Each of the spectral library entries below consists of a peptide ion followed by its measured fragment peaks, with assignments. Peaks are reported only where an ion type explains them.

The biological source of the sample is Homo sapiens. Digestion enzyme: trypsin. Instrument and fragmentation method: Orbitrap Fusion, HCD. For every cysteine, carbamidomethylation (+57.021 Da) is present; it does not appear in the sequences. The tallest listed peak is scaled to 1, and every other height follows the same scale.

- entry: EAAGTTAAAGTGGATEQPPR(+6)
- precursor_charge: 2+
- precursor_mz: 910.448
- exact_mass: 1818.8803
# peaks
311.1351/0.06 "b4-H2O",
358.2198/0.09 "y3-NH3",
375.2442/0.45 "y3",
412.1827/0.08 "b5-H2O",
503.3082/0.20 "y4",
513.2328/0.10 "b6-H2O",
584.2738/0.19 "b7-H2O",
602.2780/0.13 "b7",
655.3076/0.18 "b8-H2O",
726.3403/0.10 "b9-H2O",
733.3956/0.11 "y6",
861.4483/0.18 "y8",
918.4781/0.45 "y9",
1019.5248/0.26 "y10",
1076.5427/1.00 "y11",
1147.5762/0.78 "y12",
1218.6204/0.69 "y13",
1390.6927/0.29 "y15"
ID confidence: confident

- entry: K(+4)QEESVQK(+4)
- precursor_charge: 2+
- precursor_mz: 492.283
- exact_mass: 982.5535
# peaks
133.1274/1.00 "y1-H2O",
134.1107/0.30 "y1-NH3",
151.1372/0.36 "y1",
243.1751/0.15 "b2-H2O",
244.1577/0.24 "b2-NH3",
261.1855/0.18 "b2",
262.1695/0.36 "y2-NH3",
279.1988/0.19 "y2",
465.2919/0.19 "y4",
483.7697/0.31 "parent-NH3²⁺",
594.3383/0.17 "y5",
606.3028/0.19 "b5",
705.3730/0.36 "b6",
723.3822/0.79 "y6",
833.4284/0.41 "b7",
834.4223/0.49 "y7-NH3",
851.4496/0.52 "y7"
ID confidence: confident

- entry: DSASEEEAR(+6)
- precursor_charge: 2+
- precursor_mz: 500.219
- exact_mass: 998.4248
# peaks
131.0809/0.05 "internal SA-CO",
159.0753/0.08 "internal SA",
175.0709/0.28 "a2",
181.1384/0.10 "y1",
185.0554/0.29 "b2-H2O",
203.0658/0.13 "b2",
252.1759/0.18 "y2",
256.0922/0.25 "b3-H2O",
274.1006/0.03 "b3",
343.1236/0.04 "b4-H2O",
381.2182/0.12 "y3",
510.2589/0.35 "y4",
621.2896/0.04 "y5-H2O",
639.3032/0.39 "y5",
708.3199/0.08 "y6-H2O",
726.3353/1.00 "y6",
779.3622/0.05 "y7-H2O",
797.3726/0.52 "y7"
ID confidence: confident

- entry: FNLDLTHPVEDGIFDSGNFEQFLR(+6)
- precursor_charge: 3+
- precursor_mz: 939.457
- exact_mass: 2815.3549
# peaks
120.0809/1.00 "imm. F",
164.1132/0.06 "y1-NH3",
181.1383/0.23 "y1",
197.1279/0.09 "internal PV",
228.1348/0.07 "internal NL",
234.1244/0.07 "a2",
245.0927/0.07 "b2-NH3",
262.1194/0.40 "b2",
294.2238/0.11 "y2",
342.2043/0.06 "internal LDL",
350.1326/0.09 "internal FDS",
375.1956/0.07 "b3",
441.2921/0.20 "y3",
490.2285/0.07 "b4",
569.3553/0.27 "y4",
698.3962/0.45 "y5",
813.4249/0.15 "a7",
823.4122/0.12 "b7-H2O",
841.4237/0.21 "b7",
845.4647/0.33 "y6",
959.5032/0.27 "y7",
1016.5276/0.71 "y8",
1037.5381/0.09 "b9",
1086.5352/0.11 "y9-NH3",
1103.5558/0.66 "y9",
1166.5806/0.10 "b10",
1201.5688/0.15 "y10-NH3",
1218.5854/0.63 "y10",
1338.6466/0.47 "b12",
1365.6378/0.43 "y11",
1423.7206/0.12 "a13",
1451.7145/0.24 "b13"
ID confidence: confident